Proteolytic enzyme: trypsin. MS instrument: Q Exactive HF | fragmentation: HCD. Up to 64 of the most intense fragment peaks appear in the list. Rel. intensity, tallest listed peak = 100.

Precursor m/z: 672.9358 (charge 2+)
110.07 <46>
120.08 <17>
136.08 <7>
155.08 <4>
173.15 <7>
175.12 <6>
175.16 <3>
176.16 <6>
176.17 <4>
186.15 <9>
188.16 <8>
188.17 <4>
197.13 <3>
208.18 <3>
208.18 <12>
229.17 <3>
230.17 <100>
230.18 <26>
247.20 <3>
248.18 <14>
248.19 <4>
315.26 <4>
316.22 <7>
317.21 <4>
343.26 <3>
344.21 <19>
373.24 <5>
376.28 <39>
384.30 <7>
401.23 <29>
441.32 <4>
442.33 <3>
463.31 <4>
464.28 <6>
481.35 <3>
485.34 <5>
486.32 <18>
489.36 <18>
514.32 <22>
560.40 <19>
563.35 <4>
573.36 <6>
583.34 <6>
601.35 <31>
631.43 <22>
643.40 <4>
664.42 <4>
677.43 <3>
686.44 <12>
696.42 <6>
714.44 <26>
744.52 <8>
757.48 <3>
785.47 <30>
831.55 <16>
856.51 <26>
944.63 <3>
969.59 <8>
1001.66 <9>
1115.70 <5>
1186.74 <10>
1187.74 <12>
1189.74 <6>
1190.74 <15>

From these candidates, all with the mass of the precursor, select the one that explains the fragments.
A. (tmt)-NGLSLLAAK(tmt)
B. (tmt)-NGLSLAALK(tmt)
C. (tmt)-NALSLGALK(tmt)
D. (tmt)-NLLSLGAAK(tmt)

B - (tmt)-NGLSLAALK(tmt).

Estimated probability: 0.99
Annotated peaks:
whole tag: 230.17
y4²⁺: 316.22
b1: 344.21
a2: 373.24
y1: 376.28
b2: 401.23
a3: 486.32
y2: 489.36
b3: 514.32
y3: 560.40
a4: 573.36
b4-H2O: 583.34
b4: 601.35
y4: 631.43
prec-NH3²⁺: 664.42
a5: 686.44
b5-H2O: 696.42
b5: 714.44
y5: 744.52
a6: 757.48
b6: 785.47
y6: 831.55
b7: 856.51
y7: 944.63
b8: 969.59
y8: 1001.66